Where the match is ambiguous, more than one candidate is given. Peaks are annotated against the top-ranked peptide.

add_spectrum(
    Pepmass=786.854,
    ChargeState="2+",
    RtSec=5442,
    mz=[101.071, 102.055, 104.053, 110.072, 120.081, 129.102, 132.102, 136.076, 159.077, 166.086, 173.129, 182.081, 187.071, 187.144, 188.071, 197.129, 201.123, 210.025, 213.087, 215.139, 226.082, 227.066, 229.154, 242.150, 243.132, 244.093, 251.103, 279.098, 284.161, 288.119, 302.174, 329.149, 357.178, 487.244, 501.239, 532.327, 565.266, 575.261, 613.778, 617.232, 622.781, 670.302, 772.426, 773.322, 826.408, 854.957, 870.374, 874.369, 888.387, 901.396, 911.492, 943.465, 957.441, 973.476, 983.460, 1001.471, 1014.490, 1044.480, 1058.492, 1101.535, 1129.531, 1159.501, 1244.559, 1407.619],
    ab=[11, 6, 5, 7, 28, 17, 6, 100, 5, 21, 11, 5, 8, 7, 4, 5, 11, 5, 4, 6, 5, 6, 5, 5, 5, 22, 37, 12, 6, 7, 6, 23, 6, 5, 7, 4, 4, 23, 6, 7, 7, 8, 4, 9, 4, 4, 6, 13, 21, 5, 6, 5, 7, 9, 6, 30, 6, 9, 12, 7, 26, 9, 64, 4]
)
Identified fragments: 166.086 is y1, 329.149 is y2, 901.396 is y7, 187.071 is b2, 288.119 is b3, 575.261 is b5, 888.387 is b8, 1001.471 is b9, 501.239 is b9 2+, 1129.531 is b10, 565.266 is b10 2+, 1244.559 is b11, 622.781 is b11 2+, 1407.619 is b12, 870.374 is b8-H2O, 983.460 is b9-H2O, 613.778 is b11-H2O 2+, 159.077 is a2, 973.476 is a9, 1101.535 is a10, 187.144 is internal TL-CO, 197.129 is internal TL-H2O, 213.087 is internal PD, 215.139 is internal TL, 242.150 is internal LQ, 244.093 is internal QD, 251.103 is internal DY-CO, 279.098 is internal DY, 357.178 is internal LQD, 670.302 is internal PDTLQD, 101.071 is Q immonium, 104.053 is M immonium, 120.081 is F immonium, 136.076 is Y immonium
Assignment: ADTMRPDTLQDYF, 0.99
Modifications: none; Theoretical neutral mass: 1571.6926 Da; Source protein: ATPase WRNIP1 (WRNIP1, Q96S55); Position in protein: 228-240; Species: Homo sapiens; Precursor neutral mass: 1571.693 Da

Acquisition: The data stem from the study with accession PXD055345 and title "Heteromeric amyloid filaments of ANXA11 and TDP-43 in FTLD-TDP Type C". Species sampled: Homo sapiens. Cleaved with chymotrypsin. The peptide ions were fragmented by HCD; the mass spectrometer was Q Exactive Plus.